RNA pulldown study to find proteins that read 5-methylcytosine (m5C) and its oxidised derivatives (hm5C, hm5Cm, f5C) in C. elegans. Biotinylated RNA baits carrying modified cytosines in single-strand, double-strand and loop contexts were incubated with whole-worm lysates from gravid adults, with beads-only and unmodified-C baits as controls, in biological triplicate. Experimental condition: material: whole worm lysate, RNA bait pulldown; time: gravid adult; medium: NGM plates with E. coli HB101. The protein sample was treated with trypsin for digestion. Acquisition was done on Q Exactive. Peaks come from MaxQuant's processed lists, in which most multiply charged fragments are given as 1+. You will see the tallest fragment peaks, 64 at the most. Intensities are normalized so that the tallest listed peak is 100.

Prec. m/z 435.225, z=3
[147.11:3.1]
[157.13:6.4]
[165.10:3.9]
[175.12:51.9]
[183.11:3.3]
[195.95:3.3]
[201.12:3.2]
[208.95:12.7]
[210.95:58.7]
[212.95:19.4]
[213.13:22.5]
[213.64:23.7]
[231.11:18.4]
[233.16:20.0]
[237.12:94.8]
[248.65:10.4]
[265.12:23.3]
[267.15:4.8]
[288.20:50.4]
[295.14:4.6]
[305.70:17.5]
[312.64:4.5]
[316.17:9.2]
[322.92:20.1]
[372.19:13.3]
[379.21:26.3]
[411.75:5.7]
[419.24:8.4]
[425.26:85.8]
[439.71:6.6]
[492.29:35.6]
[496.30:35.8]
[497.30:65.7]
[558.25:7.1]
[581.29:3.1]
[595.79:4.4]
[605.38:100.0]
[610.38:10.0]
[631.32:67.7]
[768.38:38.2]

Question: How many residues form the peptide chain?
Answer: Length: 10 residues.

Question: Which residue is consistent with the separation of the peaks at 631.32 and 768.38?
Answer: Observed 137.06, residue mass 137.06, matched to histidine (H).

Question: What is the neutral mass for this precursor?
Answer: From (m/z − 1.00728) × 3 we get 1302.653 Da.

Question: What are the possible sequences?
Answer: IFFQHPDLMR (confidence 0.99)

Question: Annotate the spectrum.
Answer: 175.12 is y1, 233.16 is a2, 316.17 is y5++, 419.24 is y3, 439.71 is y7-H2O++, 595.79 is y9++, 631.32 is y5, 768.38 is y6

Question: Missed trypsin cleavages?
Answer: The peptide contains none.

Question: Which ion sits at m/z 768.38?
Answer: That peak, m/z 768.38, is y6: the last 6 residues (HPDLMR), charge 1+.

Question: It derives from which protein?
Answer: Ryanodine receptor (unc-68, A0A2C9C3E8), residues 2273 to 2282; it is shared, with other genes numbering 1.